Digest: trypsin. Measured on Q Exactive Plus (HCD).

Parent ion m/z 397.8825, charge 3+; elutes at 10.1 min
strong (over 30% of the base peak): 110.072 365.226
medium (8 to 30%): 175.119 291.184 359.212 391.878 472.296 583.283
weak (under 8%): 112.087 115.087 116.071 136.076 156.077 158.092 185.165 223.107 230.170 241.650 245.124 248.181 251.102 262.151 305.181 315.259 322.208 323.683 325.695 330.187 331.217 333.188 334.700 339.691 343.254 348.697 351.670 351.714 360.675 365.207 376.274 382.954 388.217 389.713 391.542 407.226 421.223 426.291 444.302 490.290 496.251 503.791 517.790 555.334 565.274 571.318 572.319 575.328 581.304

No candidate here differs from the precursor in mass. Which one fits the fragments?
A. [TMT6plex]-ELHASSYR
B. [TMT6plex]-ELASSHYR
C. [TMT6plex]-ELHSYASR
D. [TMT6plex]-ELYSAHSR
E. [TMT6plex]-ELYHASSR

The answer is C. b and y ions with a match: 6 for A, 4 for B, 10 for C, 5 for D and 5 for E.

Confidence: confident
Assignments: 110.072 Imm-H, 112.087 Imm-R-NH3, 136.076 Imm-Y, 158.092 y1-NH3, 175.119 y1, 223.107 internal SY-CO, 230.170 tag ion, 245.124 y2-NH3, 251.102 internal SY, 262.151 y2, 305.181 b3++, 331.217 a1, 333.188 y3, 339.691 b4-H2O++, 348.697 b4++, 351.670 y6-H2O++, 359.212 b1, 360.675 y6++, 391.878 precursor-H2O+++, 421.223 b5-H2O++, 444.302 a2, 472.296 b2, 496.251 y4, 565.274 y5-H2O, 583.283 y5